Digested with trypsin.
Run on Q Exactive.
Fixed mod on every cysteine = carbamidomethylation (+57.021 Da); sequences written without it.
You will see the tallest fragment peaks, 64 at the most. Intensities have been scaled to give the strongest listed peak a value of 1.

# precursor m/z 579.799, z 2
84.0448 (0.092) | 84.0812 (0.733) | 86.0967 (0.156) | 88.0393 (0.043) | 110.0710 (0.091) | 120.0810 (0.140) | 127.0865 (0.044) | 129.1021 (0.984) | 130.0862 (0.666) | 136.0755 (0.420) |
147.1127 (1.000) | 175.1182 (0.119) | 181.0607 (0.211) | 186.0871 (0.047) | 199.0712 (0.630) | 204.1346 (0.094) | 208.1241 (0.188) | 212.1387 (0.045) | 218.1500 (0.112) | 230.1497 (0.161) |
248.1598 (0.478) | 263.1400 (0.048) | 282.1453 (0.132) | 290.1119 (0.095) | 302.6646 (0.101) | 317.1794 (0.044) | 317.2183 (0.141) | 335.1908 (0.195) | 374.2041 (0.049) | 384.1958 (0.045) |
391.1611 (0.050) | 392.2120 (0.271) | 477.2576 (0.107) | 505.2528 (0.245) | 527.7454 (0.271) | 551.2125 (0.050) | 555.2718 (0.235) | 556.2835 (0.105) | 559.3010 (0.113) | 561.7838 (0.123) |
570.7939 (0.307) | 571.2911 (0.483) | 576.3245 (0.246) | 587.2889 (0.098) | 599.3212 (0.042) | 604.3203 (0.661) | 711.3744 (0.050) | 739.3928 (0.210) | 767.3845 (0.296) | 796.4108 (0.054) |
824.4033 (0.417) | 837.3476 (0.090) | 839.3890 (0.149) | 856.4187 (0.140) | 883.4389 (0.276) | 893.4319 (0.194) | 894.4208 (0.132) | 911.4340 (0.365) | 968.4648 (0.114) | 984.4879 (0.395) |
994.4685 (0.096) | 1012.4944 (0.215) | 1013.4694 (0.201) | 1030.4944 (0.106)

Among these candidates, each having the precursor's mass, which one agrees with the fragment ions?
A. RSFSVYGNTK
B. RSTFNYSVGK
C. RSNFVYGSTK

Option C: RSNFVYGSTK. Totals of matched b and y ions: 4 for A, 3 for B and 13 for C.

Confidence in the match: 99%
Annotation: K-NH3 immonium = 84.0812; F immonium = 120.0810; y1-H2O = 129.1021; y1-NH3 = 130.0862; Y immonium = 136.0755; y1 = 147.1127; y2-H2O = 230.1497; y2 = 248.1598; VY internal = 263.1400; b5^2 = 302.6646; y3-H2O = 317.1794; y3 = 335.1908; y4-H2O = 374.2041; b6^2 = 384.1958; y4 = 392.2120; a4 = 477.2576; b4 = 505.2528; y5 = 555.2718; p-H2O^2 = 570.7939; p-NH3^2 = 571.2911; a5 = 576.3245; b5-NH3 = 587.2889; b5 = 604.3203; a6 = 739.3928; b6 = 767.3845; a7 = 796.4108; b7 = 824.4033; a8 = 883.4389; b8-H2O = 893.4319; b8-NH3 = 894.4208; b8 = 911.4340; y9-H2O = 984.4879; b9-H2O = 994.4685; b9 = 1012.4944